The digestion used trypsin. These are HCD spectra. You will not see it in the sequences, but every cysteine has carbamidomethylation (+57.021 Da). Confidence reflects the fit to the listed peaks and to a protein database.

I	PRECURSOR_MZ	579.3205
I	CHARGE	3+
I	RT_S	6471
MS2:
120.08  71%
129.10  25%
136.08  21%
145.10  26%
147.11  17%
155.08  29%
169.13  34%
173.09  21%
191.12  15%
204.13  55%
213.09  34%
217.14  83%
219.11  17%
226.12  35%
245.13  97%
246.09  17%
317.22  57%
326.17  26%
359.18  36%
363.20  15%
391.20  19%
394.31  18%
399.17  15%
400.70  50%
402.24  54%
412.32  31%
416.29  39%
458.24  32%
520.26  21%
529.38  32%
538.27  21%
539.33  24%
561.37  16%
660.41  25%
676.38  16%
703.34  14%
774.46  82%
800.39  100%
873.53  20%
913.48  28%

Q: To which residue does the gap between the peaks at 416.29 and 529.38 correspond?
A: Taking the difference yields 113.09, in agreement with leucine or isoleucine (L/I), residue mass 113.08.

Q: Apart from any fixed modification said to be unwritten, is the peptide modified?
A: No, nothing to report.

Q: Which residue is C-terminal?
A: Lysine [K].

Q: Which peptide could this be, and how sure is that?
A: ATAFFPDLVNMLVLGK
P(correct): 0.99

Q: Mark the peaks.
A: [(147.11, "y1"), (204.13, "y2"), (317.22, "y3"), (416.29, "y4"), (529.38, "y5"), (660.41, "y6"), (774.46, "y7"), (873.53, "y8"), (173.09, "b2"), (391.20, "b4"), (538.27, "b5"), (129.10, "y1-H2O"), (155.08, "b2-H2O"), (226.12, "b3-H2O"), (520.26, "b5-H2O"), (145.10, "a2"), (363.20, "a4"), (191.12, "int AF-CO"), (213.09, "int PD"), (217.14, "int ML-CO"), (219.11, "int AF"), (245.13, "int ML"), (246.09, "int NM"), (326.17, "int PDL"), (359.18, "int NML"), (458.24, "int LVNM"), (120.08, "imm F")]

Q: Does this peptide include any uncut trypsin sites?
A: No, none.

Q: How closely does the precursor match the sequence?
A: theoretical_mz=579.3199; error=+1.0 ppm.

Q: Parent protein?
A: Protein-arginine deiminase type-3 (PADI3, Q9ULW8), residues 580 to 595.